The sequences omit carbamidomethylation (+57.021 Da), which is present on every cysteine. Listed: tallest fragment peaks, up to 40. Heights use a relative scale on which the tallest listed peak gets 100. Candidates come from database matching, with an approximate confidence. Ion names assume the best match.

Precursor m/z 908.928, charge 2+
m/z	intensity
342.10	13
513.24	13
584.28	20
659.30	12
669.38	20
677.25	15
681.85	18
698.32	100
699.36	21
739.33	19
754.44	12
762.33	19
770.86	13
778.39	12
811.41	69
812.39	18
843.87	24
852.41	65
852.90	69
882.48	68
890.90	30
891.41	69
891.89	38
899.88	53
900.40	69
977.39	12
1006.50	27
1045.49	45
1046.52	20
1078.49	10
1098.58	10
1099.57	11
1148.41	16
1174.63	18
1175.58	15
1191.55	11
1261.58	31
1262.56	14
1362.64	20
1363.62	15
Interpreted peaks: 513.24 y4 | 584.28 y5 +A | 698.32 y6 +N | 811.41 y7 +I | 882.48 y8 +A | 1045.49 y9 +Y | 1174.63 y10 +E | 1261.58 y11 +S | 1362.64 y12 +T | 681.85 y12 2+ | 739.33 y13 2+ +D | 852.41 y15 2+ +PE | 1006.50 b9 | 754.44 b7-H2O | 900.40 precursor-H2O 2+ | 699.36 y6 isotope | 812.39 y7 isotope | 1046.52 y9 isotope | 1175.58 y10 isotope | 1262.56 y11 isotope | 1363.62 y12 isotope
Top candidate: IPEDTSEYAINASNHR
Match confidence: 0.99
Modified residues: none
Molecular formula: C76H117N23O29
Matched intensity: 60%
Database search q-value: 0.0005
Organism: Acidithiobacillus caldus
Neutral mass: 1815.841 Da

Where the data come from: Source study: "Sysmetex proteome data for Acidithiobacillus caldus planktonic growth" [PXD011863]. The specimen is from Acidithiobacillus caldus. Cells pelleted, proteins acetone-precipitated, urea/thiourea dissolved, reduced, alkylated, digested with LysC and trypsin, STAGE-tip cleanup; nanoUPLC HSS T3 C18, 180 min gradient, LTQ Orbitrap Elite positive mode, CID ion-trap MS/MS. Recorded for this sample: material: planktonic cells. Digestion enzyme: trypsin. The instrument in this experiment was LTQ Orbitrap Elite. Fragment tolerance: 0.5 m/z.